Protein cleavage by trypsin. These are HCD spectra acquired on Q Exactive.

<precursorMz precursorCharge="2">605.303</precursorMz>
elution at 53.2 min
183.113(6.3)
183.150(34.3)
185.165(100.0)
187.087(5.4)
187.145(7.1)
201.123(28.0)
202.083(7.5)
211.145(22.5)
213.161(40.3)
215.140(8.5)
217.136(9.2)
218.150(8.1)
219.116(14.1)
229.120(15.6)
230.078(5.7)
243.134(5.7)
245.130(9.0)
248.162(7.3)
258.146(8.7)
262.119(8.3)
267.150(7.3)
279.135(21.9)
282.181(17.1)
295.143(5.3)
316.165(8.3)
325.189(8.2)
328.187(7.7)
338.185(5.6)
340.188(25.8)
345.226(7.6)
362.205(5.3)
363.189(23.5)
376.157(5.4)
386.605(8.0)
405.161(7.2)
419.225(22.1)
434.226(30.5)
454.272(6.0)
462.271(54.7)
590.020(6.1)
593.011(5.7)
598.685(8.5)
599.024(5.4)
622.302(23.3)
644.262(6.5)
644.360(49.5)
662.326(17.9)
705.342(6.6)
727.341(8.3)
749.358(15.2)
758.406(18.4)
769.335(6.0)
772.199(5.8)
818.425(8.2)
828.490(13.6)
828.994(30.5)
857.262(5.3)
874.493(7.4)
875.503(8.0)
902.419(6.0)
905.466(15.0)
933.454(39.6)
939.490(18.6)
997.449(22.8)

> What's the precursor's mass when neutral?
1208.591 Da, obtained as 2 × (m/z − 1.00728).

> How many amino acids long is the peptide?
A total of 10 residues.

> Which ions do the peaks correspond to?
218.150 -> y2 +AK; 462.271 -> y4 +PF; 622.302 -> y5 +C[Carbamidomethyl]; 769.335 -> y6 +M[Oxidation]; 997.449 -> y8 +DL; 213.161 -> b2 +VI; 328.187 -> b3 +D; 201.123 -> y2-NH3; 705.342 -> y6-CH4SO; 818.425 -> y7-CH4SO; 933.454 -> y8-CH4SO; 185.165 -> a2; 316.165 -> internal PFA; 376.157 -> internal DLM[Oxidation]; 405.161 -> internal C[Carbamidomethyl]PF

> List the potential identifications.
VIDLM[Oxidation]C[Carbamidomethyl]PFAK
Reliability: 0.99

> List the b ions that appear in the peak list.
b2 and b3.

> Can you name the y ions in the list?
y2, y4, y5, y6 and y8.

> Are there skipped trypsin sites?
Missed cleavages: none.